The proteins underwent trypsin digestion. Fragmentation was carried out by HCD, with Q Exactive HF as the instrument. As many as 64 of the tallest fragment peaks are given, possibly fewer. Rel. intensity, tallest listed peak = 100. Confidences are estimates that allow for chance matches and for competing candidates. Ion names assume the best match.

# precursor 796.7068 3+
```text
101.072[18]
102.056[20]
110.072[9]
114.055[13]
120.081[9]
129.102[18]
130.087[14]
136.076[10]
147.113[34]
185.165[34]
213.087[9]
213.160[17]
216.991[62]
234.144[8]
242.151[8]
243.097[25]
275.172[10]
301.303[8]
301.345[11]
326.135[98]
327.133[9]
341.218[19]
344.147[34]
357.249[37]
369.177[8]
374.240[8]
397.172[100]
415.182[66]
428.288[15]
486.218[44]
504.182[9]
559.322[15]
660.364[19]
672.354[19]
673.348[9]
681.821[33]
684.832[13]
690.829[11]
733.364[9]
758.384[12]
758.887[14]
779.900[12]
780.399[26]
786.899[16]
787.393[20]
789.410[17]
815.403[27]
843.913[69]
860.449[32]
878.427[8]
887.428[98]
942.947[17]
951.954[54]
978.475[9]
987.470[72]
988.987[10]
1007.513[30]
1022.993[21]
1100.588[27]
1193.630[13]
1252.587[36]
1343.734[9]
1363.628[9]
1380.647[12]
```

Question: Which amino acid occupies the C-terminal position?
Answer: Lysine, K.

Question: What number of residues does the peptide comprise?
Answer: A total of 26 residues.

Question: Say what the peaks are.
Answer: y1 +K = 147.113; y3 +PI = 357.249; y4 +A = 428.288; y11 = 1100.588; y14++ +SGV = 672.354; y16++ +GD = 758.384; y17++ +G = 786.899; y18++ +G = 815.403; y19++ +G = 843.913; y20++ +S = 887.428; y21++ +E = 951.954; y22++ +A = 987.470; y23++ +A = 1022.993; b1 +[+42.0106]-A = 114.055; b2 +E = 243.097; b3 +T = 344.147; b4 +A = 415.182; b5 +A = 486.218; y1-H2O = 129.102; y1-NH3 = 130.087; y20-H2O++ = 878.427; y21-H2O++ = 942.947; y22-H2O++ = 978.475; b3-H2O = 326.135; b4-H2O = 397.172; imm. E = 102.056; y16++ 13C = 758.887

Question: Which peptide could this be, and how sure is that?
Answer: [+42.0106]-AETAAESGGGGDSGVGACERGVAPIK (99%)

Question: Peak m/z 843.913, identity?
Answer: Ion y19++ is the peak at m/z 843.913: the last 19 residues (GGGGDSGVGACERGVAPIK), charge 2+.

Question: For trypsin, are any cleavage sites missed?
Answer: Missed cleavage count: 1; located after R20.

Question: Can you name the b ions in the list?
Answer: b1, b2, b3, b4 and b5.

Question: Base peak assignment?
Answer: The peak at m/z 397.172 is the ion b4-H2O, which here means the first 4 residues (AETA), charge 1+ after loss of water.